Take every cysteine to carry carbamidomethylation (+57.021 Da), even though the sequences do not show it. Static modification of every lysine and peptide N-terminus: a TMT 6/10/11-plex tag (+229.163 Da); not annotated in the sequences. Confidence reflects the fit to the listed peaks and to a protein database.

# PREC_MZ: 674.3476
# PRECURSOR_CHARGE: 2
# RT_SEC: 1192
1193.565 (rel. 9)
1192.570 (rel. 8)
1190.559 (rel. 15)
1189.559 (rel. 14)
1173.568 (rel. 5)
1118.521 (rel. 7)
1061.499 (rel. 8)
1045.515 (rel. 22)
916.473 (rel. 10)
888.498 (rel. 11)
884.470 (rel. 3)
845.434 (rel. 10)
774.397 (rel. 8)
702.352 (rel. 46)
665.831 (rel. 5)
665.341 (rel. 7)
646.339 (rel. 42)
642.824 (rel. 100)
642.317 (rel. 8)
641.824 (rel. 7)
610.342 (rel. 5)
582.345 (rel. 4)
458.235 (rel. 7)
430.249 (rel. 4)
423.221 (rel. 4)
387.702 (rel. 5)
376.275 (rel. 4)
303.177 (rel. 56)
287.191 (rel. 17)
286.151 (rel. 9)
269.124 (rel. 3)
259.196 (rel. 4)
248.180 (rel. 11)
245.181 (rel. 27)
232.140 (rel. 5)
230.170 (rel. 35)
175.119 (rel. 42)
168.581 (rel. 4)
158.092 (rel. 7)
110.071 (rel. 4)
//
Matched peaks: {"303.18": "y2", "702.35": "y7", "175.12": "y1", "646.34": "b4", "230.17": "whole tag", "1045.52": "b9", "287.19": "b1", "916.47": "b8", "845.43": "b7", "286.15": "y2-NH3", "774.40": "b6", "1061.50": "y10", "158.09": "y1-NH3", "665.34": "precursor-H2O++", "665.83": "precursor-NH3++", "1173.57": "b10", "259.20": "a1"}
Shortlist:
#1 GPFDGAAAEQR | 99%
Calculated mass: 1346.6782 Da
Bond coverage: 7 of 10
Order not fixed by the main ion series: P2-D4, G5-A6

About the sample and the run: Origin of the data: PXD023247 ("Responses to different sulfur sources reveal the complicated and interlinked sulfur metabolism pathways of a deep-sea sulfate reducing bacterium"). The sample under study is from Oceanidesulfovibrio marinus. Sample details: run type: fraction series; strain: CS1; material: cells. The sample was digested using trypsin. Data were collected with HCD fragmentation on Q Exactive Plus.